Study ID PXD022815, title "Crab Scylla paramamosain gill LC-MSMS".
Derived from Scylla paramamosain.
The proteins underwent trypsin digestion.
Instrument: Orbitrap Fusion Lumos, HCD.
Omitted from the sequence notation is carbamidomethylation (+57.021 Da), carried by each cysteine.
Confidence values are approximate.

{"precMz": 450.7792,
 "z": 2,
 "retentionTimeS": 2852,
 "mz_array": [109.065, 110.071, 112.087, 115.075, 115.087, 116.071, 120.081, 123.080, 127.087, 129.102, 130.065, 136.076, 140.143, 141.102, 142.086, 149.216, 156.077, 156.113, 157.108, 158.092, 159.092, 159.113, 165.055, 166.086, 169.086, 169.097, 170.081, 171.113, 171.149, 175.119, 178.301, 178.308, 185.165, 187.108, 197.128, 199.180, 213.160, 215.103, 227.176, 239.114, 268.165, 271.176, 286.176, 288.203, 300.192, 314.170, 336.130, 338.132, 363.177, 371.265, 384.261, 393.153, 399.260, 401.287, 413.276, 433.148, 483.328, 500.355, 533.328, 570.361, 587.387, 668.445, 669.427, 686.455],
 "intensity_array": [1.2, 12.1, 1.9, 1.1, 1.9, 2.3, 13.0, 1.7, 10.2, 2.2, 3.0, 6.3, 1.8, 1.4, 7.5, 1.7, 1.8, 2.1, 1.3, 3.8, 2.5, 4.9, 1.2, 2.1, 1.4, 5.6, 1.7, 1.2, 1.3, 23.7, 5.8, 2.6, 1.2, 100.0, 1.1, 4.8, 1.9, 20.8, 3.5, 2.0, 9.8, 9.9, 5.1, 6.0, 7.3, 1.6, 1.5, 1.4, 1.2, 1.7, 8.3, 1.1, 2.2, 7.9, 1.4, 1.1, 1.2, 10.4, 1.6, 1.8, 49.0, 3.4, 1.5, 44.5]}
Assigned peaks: {"a2": 187.108, "y5": 587.387, "y6": 686.455, "y1": 175.119, "b2": 215.103, "y4": 500.355, "y2-NH3": 271.176, "y3-NH3": 384.261, "y3": 401.287, "SVL internal": 300.192, "y2": 288.203, "a3": 286.176, "LL-CO internal": 199.180, "y1-NH3": 158.092, "LL internal": 227.176, "y6-H2O": 668.445, "VSVL internal": 399.260, "imm(R-NH3)": 112.087, "VL internal": 213.160, "y5-NH3": 570.361, "b3": 314.170, "y6-NH3": 669.427, "SVLL internal": 413.276, "y1-H2O": 157.108, "VL-CO internal": 185.165, "y4-NH3": 483.328}
Call: DVVSVLLR
How sure: 99%
Modifications: none | Molecular formula: C40H73N11O12 | Theoretical neutral mass: 899.5440 Da | Explained intensity: 72% | Neutral mass: 899.544 Da